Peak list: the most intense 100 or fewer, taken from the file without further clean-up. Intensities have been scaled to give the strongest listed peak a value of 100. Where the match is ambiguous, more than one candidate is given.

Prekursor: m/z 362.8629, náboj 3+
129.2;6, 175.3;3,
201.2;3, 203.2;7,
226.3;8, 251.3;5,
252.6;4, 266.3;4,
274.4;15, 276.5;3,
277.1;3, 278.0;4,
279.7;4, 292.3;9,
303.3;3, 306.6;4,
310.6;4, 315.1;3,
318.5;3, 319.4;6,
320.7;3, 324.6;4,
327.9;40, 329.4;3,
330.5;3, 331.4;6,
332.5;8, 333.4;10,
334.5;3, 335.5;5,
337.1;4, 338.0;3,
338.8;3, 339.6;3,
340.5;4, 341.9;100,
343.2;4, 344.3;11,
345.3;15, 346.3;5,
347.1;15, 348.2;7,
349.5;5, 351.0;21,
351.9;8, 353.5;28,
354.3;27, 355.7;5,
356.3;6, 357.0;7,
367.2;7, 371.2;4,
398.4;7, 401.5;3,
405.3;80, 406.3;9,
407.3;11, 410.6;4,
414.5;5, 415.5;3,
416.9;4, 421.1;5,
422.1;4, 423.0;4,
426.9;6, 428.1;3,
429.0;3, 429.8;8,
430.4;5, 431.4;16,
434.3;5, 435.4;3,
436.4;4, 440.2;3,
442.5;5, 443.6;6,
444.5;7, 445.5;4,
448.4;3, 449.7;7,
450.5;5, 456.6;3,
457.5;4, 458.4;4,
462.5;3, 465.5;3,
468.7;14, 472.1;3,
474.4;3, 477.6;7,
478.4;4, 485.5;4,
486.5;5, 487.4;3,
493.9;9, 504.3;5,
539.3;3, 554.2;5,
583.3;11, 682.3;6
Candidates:
  KPNQDVMVR - secure, 99%
Modifications: none; Formula: C45H79N15O14S
Fragment matches:
b6++	341.9
y3+	405.3
y7++	431.4
y2+	274.4
b5+	583.3
b7++	407.3
b5++	292.3
y3+ isotope	406.3
y1+	175.3

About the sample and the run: The origin of the sample is Magallana gigas. The digesting enzyme was trypsin. Expect fragment mass errors of up to 0.5 m/z.